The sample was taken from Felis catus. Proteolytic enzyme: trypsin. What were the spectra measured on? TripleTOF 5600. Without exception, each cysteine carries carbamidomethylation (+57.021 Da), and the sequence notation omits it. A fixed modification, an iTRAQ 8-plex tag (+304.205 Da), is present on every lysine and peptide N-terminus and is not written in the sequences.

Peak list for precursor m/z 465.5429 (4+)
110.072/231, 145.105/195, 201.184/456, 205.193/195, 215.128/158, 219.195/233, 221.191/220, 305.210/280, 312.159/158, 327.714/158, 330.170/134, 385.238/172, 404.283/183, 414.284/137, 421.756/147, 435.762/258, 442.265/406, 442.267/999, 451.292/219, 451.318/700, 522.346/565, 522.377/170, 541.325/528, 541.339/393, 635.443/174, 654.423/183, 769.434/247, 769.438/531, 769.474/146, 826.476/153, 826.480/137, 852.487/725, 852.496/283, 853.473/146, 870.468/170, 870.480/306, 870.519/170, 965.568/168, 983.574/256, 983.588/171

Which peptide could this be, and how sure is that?
HVLDTLIQLAK - 0.99

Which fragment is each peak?
451.318 [y1] | 522.346 [y2] | 635.443 [y3] | 442.267 [b1] | 541.339 [b2] | 654.423 [b3] | 327.714 [b3^2] | 769.438 [b4] | 435.762 [b5^2] | 983.588 [b6] | 852.487 [b5-18] | 965.568 [b6-18] | 414.284 [a1] | 110.072 [immonium H] | 305.210 [whole tag]

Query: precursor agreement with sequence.
Referenced to the computed m/z of 465.5448, the error is -4.1 ppm.

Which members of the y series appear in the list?
y1, y2 and y3.

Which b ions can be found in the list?
b1, b2, b3, b4, b5 and b6.

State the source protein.
HECT-type E3 ubiquitin transferase (HUWE1, A0ABI7WBH8), residues 3379 to 3389.